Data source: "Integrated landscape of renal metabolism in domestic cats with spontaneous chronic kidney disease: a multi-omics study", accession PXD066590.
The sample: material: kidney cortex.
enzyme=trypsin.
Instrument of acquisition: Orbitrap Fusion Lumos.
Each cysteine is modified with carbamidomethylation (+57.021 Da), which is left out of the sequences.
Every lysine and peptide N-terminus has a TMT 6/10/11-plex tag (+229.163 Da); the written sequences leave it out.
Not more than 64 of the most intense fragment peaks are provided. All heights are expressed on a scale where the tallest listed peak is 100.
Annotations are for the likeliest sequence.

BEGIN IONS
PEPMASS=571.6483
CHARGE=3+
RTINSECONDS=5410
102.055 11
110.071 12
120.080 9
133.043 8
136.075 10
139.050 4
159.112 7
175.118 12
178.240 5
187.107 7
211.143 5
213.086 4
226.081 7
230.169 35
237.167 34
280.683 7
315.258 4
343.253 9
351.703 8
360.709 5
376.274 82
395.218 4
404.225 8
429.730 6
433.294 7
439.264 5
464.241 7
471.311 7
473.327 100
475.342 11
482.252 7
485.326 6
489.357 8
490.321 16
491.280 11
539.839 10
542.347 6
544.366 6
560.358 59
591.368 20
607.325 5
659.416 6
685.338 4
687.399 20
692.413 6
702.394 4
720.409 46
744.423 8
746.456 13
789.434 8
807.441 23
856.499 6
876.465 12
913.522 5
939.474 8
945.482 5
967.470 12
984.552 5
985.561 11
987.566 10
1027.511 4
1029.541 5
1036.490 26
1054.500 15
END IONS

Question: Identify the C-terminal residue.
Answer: K, that is, lysine.

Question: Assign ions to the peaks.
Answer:
376.27,y1
473.33,y2
237.17,y2 2+
560.36,y3
280.68,y3 2+
746.46,y5
343.25,b1
490.32,b2
591.37,b3
720.41,b4
807.44,b5
967.47,b6
1054.50,b7
542.35,y3-H2O
702.39,b4-H2O
789.43,b5-H2O
1036.49,b7-H2O
315.26,a1
692.41,a4
939.47,a6
159.11,internal-SV-CO
187.11,internal-SV
102.06,immonium E
120.08,immonium F
133.04,immonium C(cam)
230.17,whole tag

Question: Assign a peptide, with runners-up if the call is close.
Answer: LFTESCSVSPK
Confidence: 99%

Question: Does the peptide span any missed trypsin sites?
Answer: No.

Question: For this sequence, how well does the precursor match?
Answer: Using the theoretical m/z of 571.6480, one obtains an error of +0.6 ppm.

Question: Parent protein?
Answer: Testis expressed 264, ER-phagy receptor (TEX264, A0ABI8AQ65), residues 85 to 95.

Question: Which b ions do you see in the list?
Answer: b1, b2, b3, b4, b5, b6 and b7.